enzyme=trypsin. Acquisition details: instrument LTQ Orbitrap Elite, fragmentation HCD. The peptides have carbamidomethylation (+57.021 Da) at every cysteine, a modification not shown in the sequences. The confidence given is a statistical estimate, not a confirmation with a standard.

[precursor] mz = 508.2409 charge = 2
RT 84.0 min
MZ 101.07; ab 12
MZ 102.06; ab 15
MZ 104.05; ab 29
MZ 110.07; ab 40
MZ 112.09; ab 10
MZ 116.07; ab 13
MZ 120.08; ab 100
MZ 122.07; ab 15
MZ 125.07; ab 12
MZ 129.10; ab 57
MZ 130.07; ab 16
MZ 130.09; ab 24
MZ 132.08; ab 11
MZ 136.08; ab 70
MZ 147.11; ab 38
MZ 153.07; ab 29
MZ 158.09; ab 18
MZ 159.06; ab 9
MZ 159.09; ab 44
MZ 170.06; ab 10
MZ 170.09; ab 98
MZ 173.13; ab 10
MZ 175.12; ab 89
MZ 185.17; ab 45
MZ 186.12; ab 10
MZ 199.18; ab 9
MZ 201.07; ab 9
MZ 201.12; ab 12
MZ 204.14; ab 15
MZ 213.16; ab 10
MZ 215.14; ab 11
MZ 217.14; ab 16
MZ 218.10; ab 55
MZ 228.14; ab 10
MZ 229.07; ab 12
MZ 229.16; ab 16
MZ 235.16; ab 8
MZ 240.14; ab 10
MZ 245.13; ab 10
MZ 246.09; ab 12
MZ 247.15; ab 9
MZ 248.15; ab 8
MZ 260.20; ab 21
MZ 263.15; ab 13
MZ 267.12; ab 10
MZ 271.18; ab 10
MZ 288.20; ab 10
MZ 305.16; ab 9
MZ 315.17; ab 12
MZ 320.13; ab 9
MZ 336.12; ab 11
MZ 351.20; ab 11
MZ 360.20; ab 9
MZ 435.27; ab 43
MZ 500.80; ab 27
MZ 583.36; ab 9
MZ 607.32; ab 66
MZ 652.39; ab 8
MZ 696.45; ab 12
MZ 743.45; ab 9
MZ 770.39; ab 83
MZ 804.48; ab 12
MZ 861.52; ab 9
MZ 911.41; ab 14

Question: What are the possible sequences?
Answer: NMYGDFLR, probability 99%

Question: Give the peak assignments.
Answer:
* 120.08 = Imm-F
* 175.12 = y1
* 770.39 = y6
* 136.08 = Imm-Y
* 607.32 = y5
* 218.10 = a2
* 435.27 = y3
* 104.05 = Imm-M
* 158.09 = y1-NH3
* 246.09 = b2
* 229.07 = b2-NH3
* 336.12 = YGD internal
* 112.09 = Imm-R-NH3
* 271.18 = y2-NH3
* 288.20 = y2
* 320.13 = GDF internal